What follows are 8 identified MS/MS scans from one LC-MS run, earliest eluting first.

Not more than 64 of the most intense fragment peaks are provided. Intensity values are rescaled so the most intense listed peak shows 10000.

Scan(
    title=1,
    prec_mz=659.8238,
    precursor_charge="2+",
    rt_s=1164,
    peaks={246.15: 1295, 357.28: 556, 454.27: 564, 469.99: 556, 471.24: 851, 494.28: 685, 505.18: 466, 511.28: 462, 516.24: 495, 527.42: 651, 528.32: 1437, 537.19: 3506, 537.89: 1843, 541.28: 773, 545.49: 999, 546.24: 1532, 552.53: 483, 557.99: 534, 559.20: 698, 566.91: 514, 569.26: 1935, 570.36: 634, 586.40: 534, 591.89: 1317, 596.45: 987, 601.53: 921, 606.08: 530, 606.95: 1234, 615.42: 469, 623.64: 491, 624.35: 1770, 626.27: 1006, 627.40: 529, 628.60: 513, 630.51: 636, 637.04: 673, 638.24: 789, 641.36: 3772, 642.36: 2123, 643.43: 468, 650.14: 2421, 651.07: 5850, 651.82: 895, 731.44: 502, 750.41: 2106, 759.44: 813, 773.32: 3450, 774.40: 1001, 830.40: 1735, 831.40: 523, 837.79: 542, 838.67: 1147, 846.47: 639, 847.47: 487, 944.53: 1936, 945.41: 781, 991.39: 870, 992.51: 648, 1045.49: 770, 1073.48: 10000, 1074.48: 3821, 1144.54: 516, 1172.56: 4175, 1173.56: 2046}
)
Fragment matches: y2 246.15 | y5 546.24 | y7 750.41 | b5 569.26 | b6 626.27 | b7 773.32 | b8 830.40 | b9 944.53 | b10 1073.48 | b10++ 537.19 | b11 1172.56 | y3-H2O 357.28 | y4-H2O 471.24 | y5-H2O 528.32 | a5 541.28 | a10 1045.49 | a11 1144.54 | prec-H2O++ 651.07 | b5 13C 570.36 | b6 13C 627.40 | b7 13C 774.40 | b8 13C 831.40 | b9 13C 945.41 | b10 13C 1074.48 | b11 13C 1173.56
Peptide candidates:
1) [Gln->pyro-Glu]-QTRAEGFGNEVK (99%)

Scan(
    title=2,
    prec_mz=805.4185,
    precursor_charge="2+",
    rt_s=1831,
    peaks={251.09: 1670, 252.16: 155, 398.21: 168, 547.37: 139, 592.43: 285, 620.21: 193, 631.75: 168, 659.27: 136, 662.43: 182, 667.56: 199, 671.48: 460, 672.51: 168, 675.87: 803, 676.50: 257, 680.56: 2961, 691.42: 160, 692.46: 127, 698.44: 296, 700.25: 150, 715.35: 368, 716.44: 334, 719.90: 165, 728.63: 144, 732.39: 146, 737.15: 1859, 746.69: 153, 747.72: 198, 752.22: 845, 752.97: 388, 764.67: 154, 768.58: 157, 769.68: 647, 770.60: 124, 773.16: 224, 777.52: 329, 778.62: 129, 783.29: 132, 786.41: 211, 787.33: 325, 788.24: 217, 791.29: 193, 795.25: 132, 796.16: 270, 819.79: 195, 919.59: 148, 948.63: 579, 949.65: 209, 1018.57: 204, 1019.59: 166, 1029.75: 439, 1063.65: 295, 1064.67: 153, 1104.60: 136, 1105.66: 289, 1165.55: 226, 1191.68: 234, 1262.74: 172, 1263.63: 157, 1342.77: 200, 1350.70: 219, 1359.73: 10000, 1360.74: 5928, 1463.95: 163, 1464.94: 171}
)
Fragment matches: y5 592.43 | y8 948.63 | y9 1063.65 | y10 1191.68 | y12 1359.73 | y12++ 680.56 | y13++ 737.15 | b2 251.09 | b9 1018.57 | b10 1165.55 | b12 1350.70 | b12++ 675.87 | y12-NH3 1342.77 | y12-H2O++ 671.48 | y8 13C 949.65 | b9 13C 1019.59 | y9 13C 1064.67 | y12 13C 1360.74
Peptide candidates:
1) HLPAQDEQVFNAIK (99%)

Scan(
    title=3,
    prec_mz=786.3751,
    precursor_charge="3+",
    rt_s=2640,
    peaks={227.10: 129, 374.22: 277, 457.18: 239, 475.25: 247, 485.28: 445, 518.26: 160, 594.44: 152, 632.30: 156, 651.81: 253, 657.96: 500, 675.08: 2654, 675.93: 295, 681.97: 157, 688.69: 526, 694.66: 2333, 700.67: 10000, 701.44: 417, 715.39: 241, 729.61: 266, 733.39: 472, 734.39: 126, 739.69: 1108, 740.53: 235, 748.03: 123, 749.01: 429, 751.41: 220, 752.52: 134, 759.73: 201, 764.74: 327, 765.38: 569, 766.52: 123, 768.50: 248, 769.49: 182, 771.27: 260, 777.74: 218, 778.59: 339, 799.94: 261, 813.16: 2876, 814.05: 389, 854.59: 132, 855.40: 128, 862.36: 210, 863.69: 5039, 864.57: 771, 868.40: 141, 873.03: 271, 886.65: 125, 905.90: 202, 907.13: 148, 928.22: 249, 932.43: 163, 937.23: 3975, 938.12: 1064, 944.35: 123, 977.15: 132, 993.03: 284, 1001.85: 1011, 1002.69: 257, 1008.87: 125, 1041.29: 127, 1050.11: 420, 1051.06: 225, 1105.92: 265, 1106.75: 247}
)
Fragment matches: y6 778.59 | y11++ 675.08 | y12++ 739.69 | y13++ 813.16 | y14++ 863.69 | y15++ 937.23 | y16++ 1001.85 | y17++ 1050.11 | y17+++ 700.67 | b4 485.28 | b6 733.39 | b6-H2O 715.39 | b7-H2O 862.36 | y17-H2O+++ or b17+++ 694.66 | b6 13C 734.39
Peptide candidates:
1) [Gln->pyro-Glu]-QFPEFTFEPSETRRQFAEK (99%)

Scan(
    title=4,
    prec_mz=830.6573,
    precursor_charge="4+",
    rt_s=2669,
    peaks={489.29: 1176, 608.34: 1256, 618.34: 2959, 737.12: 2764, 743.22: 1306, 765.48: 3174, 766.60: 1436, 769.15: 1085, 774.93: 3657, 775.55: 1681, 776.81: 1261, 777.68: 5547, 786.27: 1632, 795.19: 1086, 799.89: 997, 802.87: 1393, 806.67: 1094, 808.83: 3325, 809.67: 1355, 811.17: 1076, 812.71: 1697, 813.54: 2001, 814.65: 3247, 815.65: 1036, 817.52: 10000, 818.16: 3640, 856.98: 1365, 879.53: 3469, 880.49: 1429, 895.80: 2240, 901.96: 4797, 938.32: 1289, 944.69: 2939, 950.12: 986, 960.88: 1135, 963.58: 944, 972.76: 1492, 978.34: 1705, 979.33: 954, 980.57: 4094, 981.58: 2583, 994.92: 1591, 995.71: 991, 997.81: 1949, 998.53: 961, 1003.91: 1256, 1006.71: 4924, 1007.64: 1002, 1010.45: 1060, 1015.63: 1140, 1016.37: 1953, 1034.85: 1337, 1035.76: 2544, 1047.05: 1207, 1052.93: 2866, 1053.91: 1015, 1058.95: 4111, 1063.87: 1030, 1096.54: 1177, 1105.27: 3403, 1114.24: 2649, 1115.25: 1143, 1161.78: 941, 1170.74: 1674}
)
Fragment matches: y4 489.29 | y5 618.34 | y6 765.48 | y7 879.53 | y8 980.57 | b10++ 608.34 | b14++ 856.98 | b15++ 950.12 | b16++ 1006.71 | b19++ 1114.24 | b20++ 1170.74 | b21+++ 814.65 | b27+++ 1058.95 | y8-NH3 963.58 | b19-H2O++ 1105.27 | y6 13C 766.60 | y7 13C 880.49 | y8 13C 981.58
Peptide candidates:
1) EEAQRSGMYYVNQRWLGGTLTNFETIQK (99%)

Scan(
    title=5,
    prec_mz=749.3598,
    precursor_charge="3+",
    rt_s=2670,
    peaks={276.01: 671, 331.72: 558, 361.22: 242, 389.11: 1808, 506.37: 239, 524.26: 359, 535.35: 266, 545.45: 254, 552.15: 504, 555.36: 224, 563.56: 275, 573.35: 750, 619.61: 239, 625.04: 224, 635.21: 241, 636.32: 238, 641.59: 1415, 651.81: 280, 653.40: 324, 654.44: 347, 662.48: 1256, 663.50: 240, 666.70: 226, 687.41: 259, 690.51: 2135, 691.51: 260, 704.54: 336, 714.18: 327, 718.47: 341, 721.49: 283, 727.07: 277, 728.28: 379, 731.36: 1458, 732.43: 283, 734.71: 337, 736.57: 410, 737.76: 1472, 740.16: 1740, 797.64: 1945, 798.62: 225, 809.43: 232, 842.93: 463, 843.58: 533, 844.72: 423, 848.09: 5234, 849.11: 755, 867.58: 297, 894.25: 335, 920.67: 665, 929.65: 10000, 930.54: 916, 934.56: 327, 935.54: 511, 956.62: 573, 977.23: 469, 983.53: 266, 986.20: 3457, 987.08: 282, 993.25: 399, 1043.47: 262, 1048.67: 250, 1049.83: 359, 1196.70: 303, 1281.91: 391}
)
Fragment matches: y5 662.48 | y11++ 641.59 | y12++ 690.51 | y14++ 797.64 | y15++ 848.09 | y16++ 929.65 | y17++ 986.20 | y18++ 1043.47 | b2 276.01 | b3 389.11 | b4 552.15 | b5 653.40 | b5-H2O 635.21 | y13-NH3++ or y13-H2O++ 731.36 | y13++ or a6 740.16 | y5 13C 663.50
Peptide candidates:
1) C[Carbamidomethyl]DIYTDVPGVFTTDPRYVK (90%)

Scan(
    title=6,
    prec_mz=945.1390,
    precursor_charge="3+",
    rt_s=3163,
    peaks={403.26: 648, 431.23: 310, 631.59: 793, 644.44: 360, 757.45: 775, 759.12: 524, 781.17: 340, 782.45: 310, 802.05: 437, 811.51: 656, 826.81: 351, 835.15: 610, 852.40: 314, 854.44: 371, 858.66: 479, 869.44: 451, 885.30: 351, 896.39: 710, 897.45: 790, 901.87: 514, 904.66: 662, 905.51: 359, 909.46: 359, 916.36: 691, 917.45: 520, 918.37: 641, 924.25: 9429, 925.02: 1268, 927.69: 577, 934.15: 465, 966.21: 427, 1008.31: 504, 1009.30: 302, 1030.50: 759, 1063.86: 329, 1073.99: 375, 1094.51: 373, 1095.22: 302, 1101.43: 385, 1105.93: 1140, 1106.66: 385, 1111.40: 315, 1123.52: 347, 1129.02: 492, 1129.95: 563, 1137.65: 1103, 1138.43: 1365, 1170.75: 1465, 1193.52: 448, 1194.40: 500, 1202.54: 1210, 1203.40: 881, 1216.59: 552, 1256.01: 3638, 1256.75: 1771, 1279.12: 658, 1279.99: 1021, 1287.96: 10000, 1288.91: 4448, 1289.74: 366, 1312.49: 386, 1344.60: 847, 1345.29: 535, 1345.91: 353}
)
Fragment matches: y19++ 1137.65 | y22++ 1279.99 | b4 431.23 | b22++ 1287.96 | b23++ 1344.60 | y20++ or a11 1202.54
Peptide candidates:
1) [Gln->pyro-Glu]-QYGVESQEVLNQVDRLNRM[Oxidation]ISDLK (99%)

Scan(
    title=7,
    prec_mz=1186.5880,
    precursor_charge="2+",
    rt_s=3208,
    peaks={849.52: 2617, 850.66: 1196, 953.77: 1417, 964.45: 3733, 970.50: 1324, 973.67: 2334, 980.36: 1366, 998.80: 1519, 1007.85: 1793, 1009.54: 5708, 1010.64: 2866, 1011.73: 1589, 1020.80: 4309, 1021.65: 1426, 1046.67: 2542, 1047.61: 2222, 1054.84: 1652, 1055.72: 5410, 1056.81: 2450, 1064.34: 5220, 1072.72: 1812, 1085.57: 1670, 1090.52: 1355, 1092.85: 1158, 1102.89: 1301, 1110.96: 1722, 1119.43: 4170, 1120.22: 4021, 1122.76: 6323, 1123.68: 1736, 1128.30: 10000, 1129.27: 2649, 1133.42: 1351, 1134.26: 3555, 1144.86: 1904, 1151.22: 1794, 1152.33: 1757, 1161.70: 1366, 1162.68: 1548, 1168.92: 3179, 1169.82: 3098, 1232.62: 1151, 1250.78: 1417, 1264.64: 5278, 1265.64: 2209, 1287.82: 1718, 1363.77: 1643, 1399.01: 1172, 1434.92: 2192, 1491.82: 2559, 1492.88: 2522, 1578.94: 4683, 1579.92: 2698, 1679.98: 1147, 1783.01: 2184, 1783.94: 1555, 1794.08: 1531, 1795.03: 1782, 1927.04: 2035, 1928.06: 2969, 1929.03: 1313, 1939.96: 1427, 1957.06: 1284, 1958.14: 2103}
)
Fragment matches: y7 849.52 | y8 1009.54 | y9 1122.76 | y11 1264.64 | y13 1434.92 | y14 1491.82 | y15 1578.94 | y17 1783.01 | y19 1927.04 | y19++ 964.45 | y20++ 1020.80 | b14 1250.78 | b15 1363.77 | b17 1679.98 | b19 1957.06 | b21++ 1064.34 | b22++ 1128.30 | b12-H2O 1090.52 | b13-H2O 1161.70 | b13-NH3 1162.68 | b14-H2O 1232.62 | b19-NH3 1939.96 | y7 13C 850.66 | y8 13C 1010.64 | y9 13C 1123.68 | y11 13C 1265.64 | y14 13C 1492.88 | y15 13C 1579.92 | y17 13C 1783.94 | y19 13C 1928.06
Peptide candidates:
1) FNAIGSGFSGGLAALC[Carbamidomethyl]RNYGLQV (99%)

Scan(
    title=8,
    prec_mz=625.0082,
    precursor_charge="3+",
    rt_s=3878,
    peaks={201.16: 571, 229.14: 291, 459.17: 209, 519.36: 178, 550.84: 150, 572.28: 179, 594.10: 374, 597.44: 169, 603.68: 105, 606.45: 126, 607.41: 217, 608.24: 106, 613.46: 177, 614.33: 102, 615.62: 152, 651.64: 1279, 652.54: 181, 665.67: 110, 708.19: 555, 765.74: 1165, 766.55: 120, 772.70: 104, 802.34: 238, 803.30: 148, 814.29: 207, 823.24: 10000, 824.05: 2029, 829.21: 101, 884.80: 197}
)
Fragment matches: y10++ 594.10 | y11++ 651.64 | y12++ 708.19 | y13++ 765.74 | y14++ 823.24 | b2 229.14 | b4 459.17 | a2 201.16
Peptide candidates:
1) DIDDLDSLNPFLRLVK (90%)

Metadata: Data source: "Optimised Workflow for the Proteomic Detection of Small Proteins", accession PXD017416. Source organism: Bacillus subtilis subsp. subtilis str. 168. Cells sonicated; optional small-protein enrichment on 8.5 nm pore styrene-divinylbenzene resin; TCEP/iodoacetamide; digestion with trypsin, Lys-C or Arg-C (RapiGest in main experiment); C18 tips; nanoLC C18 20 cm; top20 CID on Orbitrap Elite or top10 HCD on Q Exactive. Experimental condition: strain: 168 trp+; material: cells (intracellular proteins); extract: Lys-C digest; method: LTQ Orbitrap Elite, CID. Enzymatic digestion was performed using trypsin. Fragmentation method: CID. MS2 resolution: low (0.5 m/z tolerance).